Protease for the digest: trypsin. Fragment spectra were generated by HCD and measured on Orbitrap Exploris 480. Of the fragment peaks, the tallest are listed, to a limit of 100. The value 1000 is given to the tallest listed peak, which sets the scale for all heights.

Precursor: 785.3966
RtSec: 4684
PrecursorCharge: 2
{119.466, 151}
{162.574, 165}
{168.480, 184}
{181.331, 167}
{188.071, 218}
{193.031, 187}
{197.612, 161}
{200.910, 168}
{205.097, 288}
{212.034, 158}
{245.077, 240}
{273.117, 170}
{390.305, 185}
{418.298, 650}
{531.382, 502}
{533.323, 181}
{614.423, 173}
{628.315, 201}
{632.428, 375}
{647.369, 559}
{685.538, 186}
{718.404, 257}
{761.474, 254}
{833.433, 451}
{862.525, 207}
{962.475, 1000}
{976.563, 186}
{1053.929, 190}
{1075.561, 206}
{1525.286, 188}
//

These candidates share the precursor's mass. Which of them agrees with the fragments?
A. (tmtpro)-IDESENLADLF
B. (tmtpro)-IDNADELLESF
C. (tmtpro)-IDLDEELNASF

(tmtpro)-IDNADELLESF, choice B. b and y ions matched in the spectrum: 2 for A, 7 for B and 2 for C.

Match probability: 99%
Peak assignments: 962.475 b6; 418.298 b1; 647.369 b3; 833.433 b5; 718.404 b4; 245.077 int(DE); 1075.561 b7; 390.305 a1; 533.323 b2